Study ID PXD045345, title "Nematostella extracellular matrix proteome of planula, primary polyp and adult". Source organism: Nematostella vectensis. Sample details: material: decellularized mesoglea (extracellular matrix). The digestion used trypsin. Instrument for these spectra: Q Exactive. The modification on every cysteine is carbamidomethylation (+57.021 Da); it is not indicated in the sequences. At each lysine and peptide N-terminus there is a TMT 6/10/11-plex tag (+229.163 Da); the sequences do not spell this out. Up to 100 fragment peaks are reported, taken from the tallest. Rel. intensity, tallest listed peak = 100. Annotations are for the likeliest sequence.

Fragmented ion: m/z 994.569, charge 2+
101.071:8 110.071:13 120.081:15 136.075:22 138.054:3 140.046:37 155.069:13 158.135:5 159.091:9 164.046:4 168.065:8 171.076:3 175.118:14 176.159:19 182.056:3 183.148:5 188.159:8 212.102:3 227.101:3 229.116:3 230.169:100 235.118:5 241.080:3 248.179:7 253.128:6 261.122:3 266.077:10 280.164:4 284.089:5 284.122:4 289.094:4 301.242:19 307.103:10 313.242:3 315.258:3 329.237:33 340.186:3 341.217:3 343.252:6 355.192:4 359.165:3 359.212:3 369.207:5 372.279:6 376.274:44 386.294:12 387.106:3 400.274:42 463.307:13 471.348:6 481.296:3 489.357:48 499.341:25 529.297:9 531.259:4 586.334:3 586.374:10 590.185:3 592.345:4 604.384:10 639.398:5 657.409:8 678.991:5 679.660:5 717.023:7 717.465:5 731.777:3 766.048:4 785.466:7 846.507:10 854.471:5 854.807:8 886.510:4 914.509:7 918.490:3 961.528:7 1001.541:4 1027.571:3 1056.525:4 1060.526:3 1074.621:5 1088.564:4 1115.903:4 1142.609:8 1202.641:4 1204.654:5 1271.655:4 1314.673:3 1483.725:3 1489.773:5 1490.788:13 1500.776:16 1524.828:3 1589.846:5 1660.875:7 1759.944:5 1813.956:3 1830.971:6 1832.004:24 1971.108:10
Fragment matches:
376.274  y1 +K
489.357  y2 +L
604.384  y3 +D
717.465  y4 +L
846.507  y5 +E
961.528  y6 +D
1074.621  y7 +L
1489.773  y11
329.237  b1 +V
400.274  b2 +A
499.341  b3 +V
586.374  b4 +S
657.409  b5 +A
785.466  b6 +Q
914.509  b7 +E
1142.609  b9 +LD
1271.655  b10 +E
529.297  y7-NH3(2+)
639.398  b5-H2O
301.242  a1
372.279  a2
471.348  a3
886.510  a7
101.071  immonium Q
230.169  tag ion
Candidate sequences:
1. VAVSAQELDELDLK	99%
Formula: C82[13C]8H152N18[15N]2O29 | Cleavages seen: 13 of 13 | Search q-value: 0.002 | Precursor neutral mass: 1987.123 Da | Termini: one end was not made by the enzyme | Residues the ladder does not order: none